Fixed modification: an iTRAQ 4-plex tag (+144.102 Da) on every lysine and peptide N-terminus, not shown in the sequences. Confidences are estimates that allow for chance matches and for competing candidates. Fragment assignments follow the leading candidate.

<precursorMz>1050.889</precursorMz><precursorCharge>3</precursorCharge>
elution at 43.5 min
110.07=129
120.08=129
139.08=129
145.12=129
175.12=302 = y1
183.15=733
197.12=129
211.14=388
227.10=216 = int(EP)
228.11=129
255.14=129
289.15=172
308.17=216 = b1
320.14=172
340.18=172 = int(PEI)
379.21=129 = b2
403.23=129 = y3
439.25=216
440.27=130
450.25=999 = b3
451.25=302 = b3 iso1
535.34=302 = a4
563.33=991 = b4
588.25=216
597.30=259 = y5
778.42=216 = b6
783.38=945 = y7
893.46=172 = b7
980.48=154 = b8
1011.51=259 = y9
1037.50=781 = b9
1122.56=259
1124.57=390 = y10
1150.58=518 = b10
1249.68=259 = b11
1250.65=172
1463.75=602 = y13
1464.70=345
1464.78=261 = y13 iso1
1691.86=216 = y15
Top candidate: YAAISQDSGLVPIVEPEILLDGEHGIDR
Chance of being right: 0.99
Not ruled out: nothing close
Backbone bonds with an ion: 18 of 27
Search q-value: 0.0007
Observed mass: 3149.645 Da
Residues whose order the peaks leave open: S5-Q6, P12-I13, V14-E15, P16-I18, L20-D21, G22-E23, H24-G25, I26-D27

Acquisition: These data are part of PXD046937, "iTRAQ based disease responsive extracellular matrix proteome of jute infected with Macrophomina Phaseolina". Sampled organism(s): Corchorus olitorius. Experimental condition: run type: fraction series; material: seedling extracellular matrix; extract: CaCl2-extracted cell wall proteins; itraq mix: uninfected control (114), Macrophomina phaseolina infected 24 h (115), 48 h (116), 96 h (117); fraction: SCX fraction 7. Protease: trypsin. Instrument of acquisition: TripleTOF 6600.